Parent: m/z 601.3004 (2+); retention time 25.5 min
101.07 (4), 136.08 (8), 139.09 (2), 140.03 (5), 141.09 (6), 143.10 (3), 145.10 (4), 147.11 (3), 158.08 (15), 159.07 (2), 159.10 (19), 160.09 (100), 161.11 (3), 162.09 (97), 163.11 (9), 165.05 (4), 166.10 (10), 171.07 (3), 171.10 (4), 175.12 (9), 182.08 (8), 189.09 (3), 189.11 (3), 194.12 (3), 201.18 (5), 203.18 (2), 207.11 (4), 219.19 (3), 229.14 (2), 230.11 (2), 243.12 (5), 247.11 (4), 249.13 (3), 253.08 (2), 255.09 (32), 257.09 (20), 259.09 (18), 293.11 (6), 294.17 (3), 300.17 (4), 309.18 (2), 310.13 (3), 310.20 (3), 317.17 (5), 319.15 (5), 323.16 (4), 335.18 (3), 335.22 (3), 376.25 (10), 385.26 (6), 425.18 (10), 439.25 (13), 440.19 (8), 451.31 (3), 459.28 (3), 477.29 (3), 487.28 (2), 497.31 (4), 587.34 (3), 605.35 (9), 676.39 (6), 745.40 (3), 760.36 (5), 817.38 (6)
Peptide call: [iTRAQ8plex]-ATQASQEY, moderate
Ions assigned: b1 = 376.25, b3 = 605.35, immonium Y = 136.08, y1 = 182.08, y2-H2O = 293.11, b4 = 676.39, immonium Q = 101.07, b2-H2O = 459.28, b2 = 477.29, b5-H2O = 745.40, b3-H2O = 587.34

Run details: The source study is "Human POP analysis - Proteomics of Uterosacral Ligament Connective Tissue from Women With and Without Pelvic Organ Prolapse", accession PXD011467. The sample derives from Homo sapiens. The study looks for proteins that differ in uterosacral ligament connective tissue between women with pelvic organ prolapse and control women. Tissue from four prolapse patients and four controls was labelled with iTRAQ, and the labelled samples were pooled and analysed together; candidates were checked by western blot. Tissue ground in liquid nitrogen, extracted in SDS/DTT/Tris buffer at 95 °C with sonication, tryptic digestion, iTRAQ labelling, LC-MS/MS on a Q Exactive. The sample: material: uterosacral ligament connective tissue. Protease for the digest: trypsin. Mass spectrometer used: Q Exactive.